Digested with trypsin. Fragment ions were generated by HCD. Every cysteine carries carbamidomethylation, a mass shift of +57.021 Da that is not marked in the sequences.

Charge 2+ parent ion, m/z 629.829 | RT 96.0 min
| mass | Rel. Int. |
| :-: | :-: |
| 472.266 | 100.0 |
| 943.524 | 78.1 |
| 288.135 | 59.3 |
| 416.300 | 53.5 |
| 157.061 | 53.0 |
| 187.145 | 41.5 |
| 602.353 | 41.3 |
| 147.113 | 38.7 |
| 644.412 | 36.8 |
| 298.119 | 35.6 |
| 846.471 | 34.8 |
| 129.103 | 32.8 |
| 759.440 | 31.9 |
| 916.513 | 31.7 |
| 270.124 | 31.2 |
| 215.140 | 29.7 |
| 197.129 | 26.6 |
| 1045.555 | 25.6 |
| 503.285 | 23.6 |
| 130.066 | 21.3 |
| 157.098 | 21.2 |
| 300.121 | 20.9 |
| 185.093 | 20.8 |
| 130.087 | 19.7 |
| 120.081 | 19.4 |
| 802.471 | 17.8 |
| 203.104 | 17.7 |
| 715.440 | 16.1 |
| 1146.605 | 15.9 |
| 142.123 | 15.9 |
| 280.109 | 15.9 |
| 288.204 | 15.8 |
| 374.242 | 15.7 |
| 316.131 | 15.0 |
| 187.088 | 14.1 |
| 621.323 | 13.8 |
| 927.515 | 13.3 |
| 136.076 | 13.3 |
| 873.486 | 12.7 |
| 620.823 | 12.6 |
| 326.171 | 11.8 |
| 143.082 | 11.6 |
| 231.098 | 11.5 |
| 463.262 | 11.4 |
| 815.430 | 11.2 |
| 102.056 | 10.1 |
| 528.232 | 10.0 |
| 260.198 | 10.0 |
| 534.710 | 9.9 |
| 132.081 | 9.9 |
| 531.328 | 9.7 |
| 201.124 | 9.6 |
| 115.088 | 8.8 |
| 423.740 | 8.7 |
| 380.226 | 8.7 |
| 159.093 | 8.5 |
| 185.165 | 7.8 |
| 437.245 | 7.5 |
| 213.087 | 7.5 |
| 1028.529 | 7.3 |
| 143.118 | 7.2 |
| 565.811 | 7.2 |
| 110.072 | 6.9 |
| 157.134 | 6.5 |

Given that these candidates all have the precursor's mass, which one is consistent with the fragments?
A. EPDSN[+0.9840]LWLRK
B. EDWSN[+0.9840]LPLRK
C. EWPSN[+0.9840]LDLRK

C
Matched b and y ions: 2 for A, 2 for B and 11 for C.

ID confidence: 99%
Explained peaks: 102.056 a1+, 129.103 y1-H2O+, 130.087 y1-NH3+, 147.113 y1+, 157.098 internal PS-CO, 159.093 immonium W, 185.093 internal PS, 288.135 a2+, 298.119 b2-H2O+, 300.121 internal PSN[+0.9840], 316.131 b2+, 380.226 y6++, 416.300 y3+, 423.740 y7++, 463.262 y8-H2O++, 472.266 y8++, 528.232 internal PSN[+0.9840]LD, 531.328 y4+, 620.823 prec-H2O++, 621.323 prec-H2O++ M+1, 644.412 y5+, 759.440 y6+, 846.471 y7+, 943.524 y8+